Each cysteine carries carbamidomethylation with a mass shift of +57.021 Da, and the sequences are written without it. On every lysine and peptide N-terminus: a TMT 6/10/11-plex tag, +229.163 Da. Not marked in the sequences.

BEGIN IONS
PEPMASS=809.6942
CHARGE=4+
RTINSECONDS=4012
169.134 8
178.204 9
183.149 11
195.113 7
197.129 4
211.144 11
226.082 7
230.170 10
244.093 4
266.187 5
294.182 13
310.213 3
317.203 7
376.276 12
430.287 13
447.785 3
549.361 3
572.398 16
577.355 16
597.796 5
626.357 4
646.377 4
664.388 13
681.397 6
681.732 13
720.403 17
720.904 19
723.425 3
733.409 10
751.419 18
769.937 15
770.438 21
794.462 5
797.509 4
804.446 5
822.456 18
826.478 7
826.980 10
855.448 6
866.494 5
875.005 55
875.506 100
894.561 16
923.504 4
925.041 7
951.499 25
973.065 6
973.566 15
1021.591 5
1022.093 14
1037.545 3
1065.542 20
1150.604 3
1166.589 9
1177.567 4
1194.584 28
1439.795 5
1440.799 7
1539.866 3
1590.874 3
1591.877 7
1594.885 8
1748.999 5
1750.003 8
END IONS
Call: SLFSSAENEPPVPLVGNW[+31.9898]RPPQPVK, probable, 85%; alternatively something else, outside chance, 15%
Formula: C142[13C]8H233N35[15N]2O42
Calculated monoisotopic mass: 3234.7443 Da
Mass error: +1.1 ppm
Bond coverage: 18 of 24
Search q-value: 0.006
Protein: Carbonic anhydrase 3 (Ca3, P16015)
Residues: 227-251
Species: Mus musculus
What each peak is:
169.134 int(PV-CO)
183.149 int(PL-CO)
195.113 int(PP)
197.129 int(PV)
211.144 int(PL)
226.082 int(EN-H2O)
230.170 tag ion
244.093 int(EN)
294.182 int(PPV)
310.213 int(VPL)
317.203 b1
376.276 y1
430.287 b2
447.785 y6++
549.361 a3
572.398 y3
577.355 b3
626.357 y8-NH3++
646.377 b4-H2O
664.388 b4
681.397 y16+++
681.732 y16+++ M+1
720.403 y10++
720.904 y10++ M+1
723.425 a5
733.409 b5-H2O
751.419 b5
769.937 y11++
770.438 y11++ M+1
794.462 a6
797.509 y5
804.446 b6-H2O
822.456 b6
826.478 y12++
826.980 y12++ M+1
866.494 y13-NH3++
875.005 y13++
875.506 y13++ M+1
894.561 y6
923.504 a7
951.499 b7
973.065 y15++
1021.591 y16++
1037.545 a8
1065.542 b8
1166.589 a9
1177.567 b9-NH3
1194.584 b9
1439.795 y10
1440.799 y10 M+1
1748.999 y13
1750.003 y13 M+1

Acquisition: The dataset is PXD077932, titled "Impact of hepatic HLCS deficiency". Taxonomy: Mus musculus. Recorded for this sample: run type: fraction series; material: liver; genotype: Hlcs floxed; time: 24 h fasted; tmt mix: eGFP-injected control and iCre-injected Hlcs liver knockout; fraction: 12. Protease for the digest: trypsin. Instrument: Orbitrap Fusion Lumos (fragmentation by HCD).